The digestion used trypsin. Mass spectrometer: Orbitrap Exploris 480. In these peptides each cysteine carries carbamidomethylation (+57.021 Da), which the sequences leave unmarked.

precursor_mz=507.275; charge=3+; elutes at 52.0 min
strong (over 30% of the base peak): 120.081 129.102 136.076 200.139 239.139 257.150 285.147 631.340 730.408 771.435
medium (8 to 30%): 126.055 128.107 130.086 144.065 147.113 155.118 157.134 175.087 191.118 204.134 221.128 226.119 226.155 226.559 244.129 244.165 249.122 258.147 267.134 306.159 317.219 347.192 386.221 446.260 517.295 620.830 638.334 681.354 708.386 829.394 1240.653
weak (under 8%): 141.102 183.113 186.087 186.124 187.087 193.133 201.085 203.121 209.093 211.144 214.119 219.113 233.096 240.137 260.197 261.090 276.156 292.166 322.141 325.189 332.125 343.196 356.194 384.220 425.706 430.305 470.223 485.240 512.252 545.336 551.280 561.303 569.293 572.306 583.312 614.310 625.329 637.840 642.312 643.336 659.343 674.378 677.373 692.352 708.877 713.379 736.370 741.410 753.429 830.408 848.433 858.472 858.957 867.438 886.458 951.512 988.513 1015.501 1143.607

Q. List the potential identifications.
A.
- NIQNVDKYDILGK (very high)

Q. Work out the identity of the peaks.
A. {"y1-H2O": 129.102, "y1-NH3": 130.086, "imm(Y)": 136.076, "y1": 147.113, "y2-H2O": 186.124, "a2": 200.139, "y2": 204.134, "y3": 317.219, "b3": 356.194, "y4": 430.305, "y5": 545.336, "y11-H2O(2+)": 637.840, "y11-NH3(2+)": 638.334, "y6": 708.386, "y8": 951.512}

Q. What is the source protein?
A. Polysaccharide pyruvyl transferase domain-containing protein (Ferpe_1100, H9UCG2), residues 177 to 189.